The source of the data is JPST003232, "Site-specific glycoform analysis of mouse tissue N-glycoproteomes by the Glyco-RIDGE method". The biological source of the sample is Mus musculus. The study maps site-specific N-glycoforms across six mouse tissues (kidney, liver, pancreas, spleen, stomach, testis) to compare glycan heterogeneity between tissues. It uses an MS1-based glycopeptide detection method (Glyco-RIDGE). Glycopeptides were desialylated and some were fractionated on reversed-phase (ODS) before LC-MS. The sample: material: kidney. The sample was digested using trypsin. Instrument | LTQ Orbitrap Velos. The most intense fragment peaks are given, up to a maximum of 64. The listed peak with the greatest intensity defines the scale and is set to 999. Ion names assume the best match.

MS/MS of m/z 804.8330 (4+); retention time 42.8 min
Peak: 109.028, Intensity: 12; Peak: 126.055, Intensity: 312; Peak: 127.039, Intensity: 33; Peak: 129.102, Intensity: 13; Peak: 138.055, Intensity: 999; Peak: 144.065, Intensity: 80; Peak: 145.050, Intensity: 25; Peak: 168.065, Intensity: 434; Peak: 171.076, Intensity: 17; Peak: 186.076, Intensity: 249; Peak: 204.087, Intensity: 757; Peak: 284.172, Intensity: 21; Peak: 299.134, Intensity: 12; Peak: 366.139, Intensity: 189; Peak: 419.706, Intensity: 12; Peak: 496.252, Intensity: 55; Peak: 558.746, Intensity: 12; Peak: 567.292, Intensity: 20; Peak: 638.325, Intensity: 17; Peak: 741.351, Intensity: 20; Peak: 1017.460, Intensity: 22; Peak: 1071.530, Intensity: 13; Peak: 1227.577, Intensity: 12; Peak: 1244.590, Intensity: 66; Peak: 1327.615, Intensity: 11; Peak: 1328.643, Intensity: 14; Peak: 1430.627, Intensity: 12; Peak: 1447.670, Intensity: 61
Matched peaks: 284.172 [y(2)] | 496.252 [y(4)] | 567.292 [y(5)] | 638.325 [y(6)] | 1017.460 [y(9)] | 129.102 [y(1)-H2O] | 138.055 [oxonium HexNAc fragment] | 144.065 [oxonium HexNAc fragment] | 168.065 [oxonium HexNAc-2H2O] | 186.076 [oxonium HexNAc-H2O] | 204.087 [oxonium HexNAc] | 366.139 [oxonium HexHexNAc] | 1244.590 [Y0] | 1447.670 [Y1]
Likeliest peptide: NLSYEAAPDHK plus an N-glycan near 1972 Da; its composition is open - probable, 90%
Neutral mass: 3215.303 Da